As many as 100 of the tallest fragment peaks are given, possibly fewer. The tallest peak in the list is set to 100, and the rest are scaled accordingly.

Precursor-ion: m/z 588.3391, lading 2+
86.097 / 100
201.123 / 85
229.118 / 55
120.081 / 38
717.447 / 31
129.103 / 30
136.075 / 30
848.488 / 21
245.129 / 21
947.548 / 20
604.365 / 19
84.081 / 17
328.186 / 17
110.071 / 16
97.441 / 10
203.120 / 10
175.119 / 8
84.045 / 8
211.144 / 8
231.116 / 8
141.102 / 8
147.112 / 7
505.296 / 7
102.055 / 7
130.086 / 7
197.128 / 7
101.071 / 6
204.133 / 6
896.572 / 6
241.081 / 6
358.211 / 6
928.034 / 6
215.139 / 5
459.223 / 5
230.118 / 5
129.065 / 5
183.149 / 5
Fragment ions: 147.112 is y1 +K, 204.133 is y2 +G, 505.296 is y5 +TSL, 604.365 is y6 +V, 717.447 is y7 +L, 848.488 is y8 +M, 947.548 is y9 +V, 229.118 is b2 +DI, 328.186 is b3 +V, 459.223 is b4 +M, 129.103 is y1-H2O, 130.086 is y1-NH3, 201.123 is a2, 203.120 is int VM-CO, 231.116 is int VM, 245.129 is int ML, 84.081 is K-NH3 immonium, 86.097 is L/I immonium, 230.118 is b2 isotope
Best hit: DIVMLVTSLGK [confident]
PTMs: none
Chemical formula: C52H94N12O16S
Precursor mass error: +0.4 ppm
Measured neutral mass: 1174.664 Da
Order not shown by the fragments: D1-I2, T7-L9

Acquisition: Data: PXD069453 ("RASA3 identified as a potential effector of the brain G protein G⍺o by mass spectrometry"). The analysed material came from Mus musculus. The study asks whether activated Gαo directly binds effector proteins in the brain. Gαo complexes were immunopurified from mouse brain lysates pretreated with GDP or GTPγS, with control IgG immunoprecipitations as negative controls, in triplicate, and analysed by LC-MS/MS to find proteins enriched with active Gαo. Sample conditions: material: whole brain lysate immunoprecipitate; treatment: anti-Gαo IP, GDP; dose: 100 µM nucleotide; extract: gel plug in-gel tryptic digest. Proteins were proteolysed with trypsin. Mass spectrometer: Q Exactive Plus.